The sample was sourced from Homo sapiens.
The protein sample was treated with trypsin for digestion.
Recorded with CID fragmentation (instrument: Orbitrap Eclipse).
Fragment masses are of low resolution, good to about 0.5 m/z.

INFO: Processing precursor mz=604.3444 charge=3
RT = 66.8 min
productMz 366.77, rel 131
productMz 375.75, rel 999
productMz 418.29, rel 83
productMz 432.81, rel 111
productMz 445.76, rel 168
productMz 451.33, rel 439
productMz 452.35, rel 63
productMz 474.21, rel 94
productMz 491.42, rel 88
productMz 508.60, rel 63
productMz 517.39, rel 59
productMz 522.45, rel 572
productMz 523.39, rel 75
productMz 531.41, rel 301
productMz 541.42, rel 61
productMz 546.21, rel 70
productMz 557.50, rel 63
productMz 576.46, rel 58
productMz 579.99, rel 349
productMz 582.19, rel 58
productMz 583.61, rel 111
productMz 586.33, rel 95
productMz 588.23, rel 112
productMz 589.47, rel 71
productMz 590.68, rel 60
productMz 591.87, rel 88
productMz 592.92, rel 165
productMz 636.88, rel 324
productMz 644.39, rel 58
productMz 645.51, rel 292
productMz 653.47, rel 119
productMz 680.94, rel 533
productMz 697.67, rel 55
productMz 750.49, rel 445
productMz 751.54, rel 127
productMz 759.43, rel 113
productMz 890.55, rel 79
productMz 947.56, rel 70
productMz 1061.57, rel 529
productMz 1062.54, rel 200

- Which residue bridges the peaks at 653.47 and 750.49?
  That is a gap of 97.02, so it matches proline (P) (residue mass 97.05).

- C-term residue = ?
  Lysine, K.

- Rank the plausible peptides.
  (+304.21)-IGLGNMGNPMAK(+304.21)
P(correct): 99%

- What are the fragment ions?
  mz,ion
375.75,y4^2
522.45,y2
680.94,b11^2
1061.57,b8
750.49,y4
451.33,y1
579.99,b9^2
531.41,b8^2
645.51,b4 or b10^2
1062.54,b8 M+1
445.76,b6^2
751.54,y4 M+1
653.47,y3
759.43,b5
583.61,y8^2
432.81,y5^2
474.21,b7^2
418.29,b1
890.55,b6
523.39,y2 M+1
947.56,b7
452.35,y1 M+1
697.67,y11^2

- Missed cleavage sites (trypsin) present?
  Missed cleavages: none.

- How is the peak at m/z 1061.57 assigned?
  The m/z 1061.57 peak is b8, meaning the first 8 residues (IGLGNMGN), charge 1+.